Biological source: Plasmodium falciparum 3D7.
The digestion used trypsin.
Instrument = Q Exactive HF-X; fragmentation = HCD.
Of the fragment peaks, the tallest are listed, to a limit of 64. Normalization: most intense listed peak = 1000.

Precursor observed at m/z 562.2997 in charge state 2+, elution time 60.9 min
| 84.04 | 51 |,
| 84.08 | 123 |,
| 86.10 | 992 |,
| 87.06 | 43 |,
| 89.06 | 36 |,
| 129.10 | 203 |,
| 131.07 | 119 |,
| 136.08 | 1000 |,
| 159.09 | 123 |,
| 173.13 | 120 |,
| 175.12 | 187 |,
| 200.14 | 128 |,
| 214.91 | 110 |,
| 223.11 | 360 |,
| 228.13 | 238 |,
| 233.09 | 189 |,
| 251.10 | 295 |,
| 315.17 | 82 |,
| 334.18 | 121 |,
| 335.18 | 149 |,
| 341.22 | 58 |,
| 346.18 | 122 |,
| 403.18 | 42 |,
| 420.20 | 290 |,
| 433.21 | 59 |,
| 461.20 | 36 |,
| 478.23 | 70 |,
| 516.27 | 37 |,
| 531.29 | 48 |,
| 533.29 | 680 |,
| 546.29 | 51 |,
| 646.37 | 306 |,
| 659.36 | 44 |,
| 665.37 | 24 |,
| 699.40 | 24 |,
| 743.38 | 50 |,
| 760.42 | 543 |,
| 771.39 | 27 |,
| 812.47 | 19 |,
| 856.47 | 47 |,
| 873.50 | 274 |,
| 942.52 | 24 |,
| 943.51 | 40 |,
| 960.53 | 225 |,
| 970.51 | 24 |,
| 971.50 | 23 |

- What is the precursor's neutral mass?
  The neutral mass is 1122.585 Da, from (m/z − 1.00728) × 2.

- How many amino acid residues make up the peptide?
  Its length is 9 residues.

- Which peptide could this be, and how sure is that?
  YSLNIIMNR
Chance of being right: 99%
Could also be: none in contention

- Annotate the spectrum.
  175.12	y1
420.20	y3
533.29	y4
646.37	y5
760.42	y6
873.50	y7
960.53	y8
251.10	b2
478.23	b4
403.18	y3-NH3
516.27	y4-NH3
743.38	y6-NH3
856.47	y7-NH3
942.52	y8-H2O
943.51	y8-NH3
233.09	b2-H2O
346.18	b3-H2O
461.20	b4-NH3
223.11	a2
200.14	internal-LN-CO
228.13	internal-LN
315.17	internal-SLN
341.22	internal-LNI
86.10	imm. L/I
87.06	imm. N
136.08	imm. Y